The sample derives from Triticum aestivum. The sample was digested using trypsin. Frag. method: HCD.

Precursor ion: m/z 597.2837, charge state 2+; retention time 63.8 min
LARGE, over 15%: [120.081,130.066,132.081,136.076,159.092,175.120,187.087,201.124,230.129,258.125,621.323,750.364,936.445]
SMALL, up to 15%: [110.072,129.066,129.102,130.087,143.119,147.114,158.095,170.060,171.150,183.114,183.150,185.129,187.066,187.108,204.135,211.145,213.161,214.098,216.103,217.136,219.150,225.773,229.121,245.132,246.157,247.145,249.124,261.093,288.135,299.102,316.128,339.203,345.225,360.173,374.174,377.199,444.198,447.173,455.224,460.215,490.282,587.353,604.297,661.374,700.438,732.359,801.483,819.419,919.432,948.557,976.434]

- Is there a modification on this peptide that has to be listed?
  No modification to report.

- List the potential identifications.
  AWWEMLMAR (0.99)

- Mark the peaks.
  158.095 → y1-NH3
159.092 → immonium W
175.120 → y1
217.136 → int(ML-CO)
230.129 → a2
245.132 → int(ML)
246.157 → y2
258.125 → b2
261.093 → int(EM)
288.135 → int(WE-CO)
316.128 → int(WE)
360.173 → y3-NH3
374.174 → int(EML)
377.199 → y3
447.173 → int(WEM)
460.215 → y7-NH3++
490.282 → y4
604.297 → y5-NH3
621.323 → y5
732.359 → y6-H2O
750.364 → y6
936.445 → y7

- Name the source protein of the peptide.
  Glutathione S-transferase 1 (GSTA1, P30110), residues 201 to 209; it is shared, with other genes numbering 9.

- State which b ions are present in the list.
  b2.

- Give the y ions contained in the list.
  y1, y2, y3, y4, y5, y6 and y7.